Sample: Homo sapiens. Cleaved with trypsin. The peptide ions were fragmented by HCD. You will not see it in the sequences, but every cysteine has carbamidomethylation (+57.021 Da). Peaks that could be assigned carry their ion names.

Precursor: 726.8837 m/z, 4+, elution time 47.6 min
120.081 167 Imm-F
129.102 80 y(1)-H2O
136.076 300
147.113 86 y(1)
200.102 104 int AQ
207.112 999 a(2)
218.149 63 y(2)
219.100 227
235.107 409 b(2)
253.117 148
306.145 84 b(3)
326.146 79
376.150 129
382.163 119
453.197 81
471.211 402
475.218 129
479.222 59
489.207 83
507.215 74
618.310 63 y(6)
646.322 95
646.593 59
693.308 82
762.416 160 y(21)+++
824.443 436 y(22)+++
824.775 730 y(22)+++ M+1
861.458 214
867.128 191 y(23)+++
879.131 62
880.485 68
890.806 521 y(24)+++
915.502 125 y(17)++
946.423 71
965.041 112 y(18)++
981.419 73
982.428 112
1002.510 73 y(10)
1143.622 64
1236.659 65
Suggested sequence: SFAQWDQLVAHKRVHVAEALEEAAAK (very likely, 90%)
Formula: C130H202N38O38 | Mass error: +0.5 ppm | Source protein: DNA-binding protein REPIN1 (REPIN1, Q9BWE0) | Protein positions: 185-210 | Organism: Homo sapiens | Order not shown by the fragments: S1-F2, D6-L8, A10-V16, A17-L20, E21-A24